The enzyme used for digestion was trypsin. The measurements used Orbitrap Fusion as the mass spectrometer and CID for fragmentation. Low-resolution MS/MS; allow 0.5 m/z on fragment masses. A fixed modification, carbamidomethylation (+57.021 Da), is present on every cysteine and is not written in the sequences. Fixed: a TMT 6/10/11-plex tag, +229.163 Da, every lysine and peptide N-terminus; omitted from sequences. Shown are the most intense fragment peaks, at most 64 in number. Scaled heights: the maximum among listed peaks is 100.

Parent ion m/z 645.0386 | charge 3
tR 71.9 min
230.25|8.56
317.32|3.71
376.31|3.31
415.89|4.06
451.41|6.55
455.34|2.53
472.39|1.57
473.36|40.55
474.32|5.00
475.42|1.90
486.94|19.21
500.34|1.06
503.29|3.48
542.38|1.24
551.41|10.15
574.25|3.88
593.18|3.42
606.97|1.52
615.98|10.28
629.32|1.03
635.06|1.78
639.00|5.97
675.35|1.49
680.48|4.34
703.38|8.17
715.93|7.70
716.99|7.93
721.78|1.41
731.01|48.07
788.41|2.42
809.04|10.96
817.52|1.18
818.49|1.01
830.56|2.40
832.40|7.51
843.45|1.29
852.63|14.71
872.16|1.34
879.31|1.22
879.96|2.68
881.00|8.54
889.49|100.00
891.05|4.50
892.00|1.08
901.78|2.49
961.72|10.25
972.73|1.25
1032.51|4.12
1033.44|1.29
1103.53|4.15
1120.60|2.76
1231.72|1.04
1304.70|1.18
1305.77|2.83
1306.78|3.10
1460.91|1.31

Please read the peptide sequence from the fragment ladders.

Precursor m/z 645.0386 at 3+ works out to 1932.094 Da neutral mass.

y series, reading in from the C-terminus, initial value water plus a proton (19.018):
y1 376.31: +357.29 = K(+229.16)
y2 473.36: +97.05 = P
y3 830.56: +357.20 = K(+229.16)
y4 901.78: +71.22 = A
y5 972.73: +70.95 = A
Step from the final y ion to the whole peptide (MH+): 960.37 = a stretch of undetermined residues

b series from the N-terminal end, starting value H+ (1.007):
b1 317.32: +316.31 = S with the terminal +229.16
b2 503.29: +185.97 = W
b3 574.25: +70.96 = A
b4 703.38: +129.13 = E
b5 832.40: +129.02 = E
b7 1032.51: +200.11 = tentatively A + E, or L/I + S, or T + V, order unknown
b8 1103.53: +71.02 = A
End of the b ladder to MH+ - H2O: 811.56 = a stretch of undetermined residues

Between the cleavages of b 832.40 and y 972.73, by the precursor mass: 128.98 = E

The peptide matched here is SWAEEEAAKPK; its mass is calculated as 1932.093 Da.

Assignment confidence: high, 99%
Fragment ions:
  317.32 b1
  376.31 y1
  415.89 y3++
  451.41 y4++
  455.34 y2-H2O
  473.36 y2
  474.32 y2 isotope
  486.94 y5++
  503.29 b2
  551.41 y6++
  574.25 b3
  615.98 y7++
  639.00 parent-H2O+++
  680.48 y8++
  703.38 b4
  715.93 y9++
  731.01 b9++
  809.04 y10++
  830.56 y3
  832.40 b5
  901.78 y4
  972.73 y5
  1032.51 b7
  1033.44 b7 isotope
  1103.53 b8